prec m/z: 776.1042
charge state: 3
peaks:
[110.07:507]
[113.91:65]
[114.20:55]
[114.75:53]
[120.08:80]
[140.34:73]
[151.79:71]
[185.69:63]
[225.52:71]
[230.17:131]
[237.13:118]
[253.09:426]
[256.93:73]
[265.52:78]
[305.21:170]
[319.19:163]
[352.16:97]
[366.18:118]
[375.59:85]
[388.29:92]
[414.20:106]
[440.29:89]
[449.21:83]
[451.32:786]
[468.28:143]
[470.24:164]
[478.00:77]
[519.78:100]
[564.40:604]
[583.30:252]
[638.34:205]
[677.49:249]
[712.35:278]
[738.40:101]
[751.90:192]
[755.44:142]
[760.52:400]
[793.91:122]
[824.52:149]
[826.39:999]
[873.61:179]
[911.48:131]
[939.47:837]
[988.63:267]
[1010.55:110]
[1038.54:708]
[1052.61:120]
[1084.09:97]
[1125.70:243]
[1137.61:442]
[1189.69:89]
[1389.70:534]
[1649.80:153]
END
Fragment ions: [(451.32, "y1"), (564.40, "y2"), (677.49, "y3"), (824.52, "y4"), (1189.69, "y7"), (468.28, "b1"), (583.30, "b2"), (712.35, "b3"), (826.39, "b4"), (939.47, "b5"), (1038.54, "b6"), (1137.61, "b7"), (1389.70, "b9"), (751.90, "b10^2"), (1649.80, "b11"), (760.52, "y4-64"), (873.61, "y5-64"), (988.63, "y6-64"), (1125.70, "y7-64"), (440.29, "a1"), (911.48, "a5"), (1010.55, "a6"), (237.13, "int(VH)"), (253.09, "int(HD)"), (352.16, "int(VHD)"), (366.18, "int(HDI)"), (110.07, "immonium H"), (305.21, "intact tag")]
Best candidate: (+304.21)-YDENLVVHDIM(+15.99)LLK(+304.21) (very strong, 99%)
Molecular formula: C93[13C]14H174N20[15N]4O30S
Monoisotopic mass: 2325.2900 Da
Error: +0.4 ppm
Bond coverage: 12 of 13
Protein: Chymase (Cma1, P21844)
Position in protein: 102-115
Protein's organism: Mus musculus
Order not shown by the fragments: H8-D9

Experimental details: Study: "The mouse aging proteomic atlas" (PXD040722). Sampled organism(s): Mus musculus. The sample: strain: C57BL/6J; genotype: wild type; mixed in run: ages 6, 15, 24 and 30 months. Proteolysis: trypsin. The spectra were recorded on Orbitrap Fusion Lumos.